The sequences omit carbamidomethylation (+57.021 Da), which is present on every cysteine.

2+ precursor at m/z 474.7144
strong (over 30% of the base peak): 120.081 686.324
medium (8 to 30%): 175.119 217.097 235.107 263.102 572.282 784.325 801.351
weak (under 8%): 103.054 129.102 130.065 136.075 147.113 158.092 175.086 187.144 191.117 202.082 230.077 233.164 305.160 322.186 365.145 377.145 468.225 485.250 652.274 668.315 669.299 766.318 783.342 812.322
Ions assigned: 120.081: immonium F, 686.324: y5, 801.351: y6, 235.107: a2, 572.282: y4, 263.102: b2, 784.325: y6-NH3, 175.119: y1, 485.250: y3, 669.299: y5-NH3, 322.186: y2, 136.075: immonium Y, 305.160: y2-NH3, 783.342: y6-H2O, 668.315: y5-H2O, 377.145: b3, 230.077: internal DN, 365.145: internal NSY, 468.225: y3-NH3, 158.092: y1-NH3, 202.082: internal NS
Candidates:
1. FDNSYFR	firm
Modified residues: none | Elemental formula: C44H57N11O13 | Backbone bonds with an ion: 6 of 6 | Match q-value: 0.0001 | From protein: Plant heme peroxidase family profile domain-containing protein (AXG93_4697s1380, A0A176VQC6) | Protein positions: 476-482

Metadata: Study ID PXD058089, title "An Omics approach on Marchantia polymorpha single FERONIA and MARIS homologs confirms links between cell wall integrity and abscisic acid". The sample was taken from Marchantia polymorpha. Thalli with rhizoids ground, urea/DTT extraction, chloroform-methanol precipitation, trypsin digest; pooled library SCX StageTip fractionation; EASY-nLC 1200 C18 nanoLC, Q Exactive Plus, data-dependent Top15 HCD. Sample conditions: run type: fraction series; material: thallus with rhizoids; pooled conditions: Tak-1, Tak-2, Mpfer-1, Mpmri-1; extract: strong cation exchange fractionation; fraction: SCX fraction 7. Cleaved with trypsin. The instrument in this experiment was Q Exactive Plus; ions were fragmented by HCD.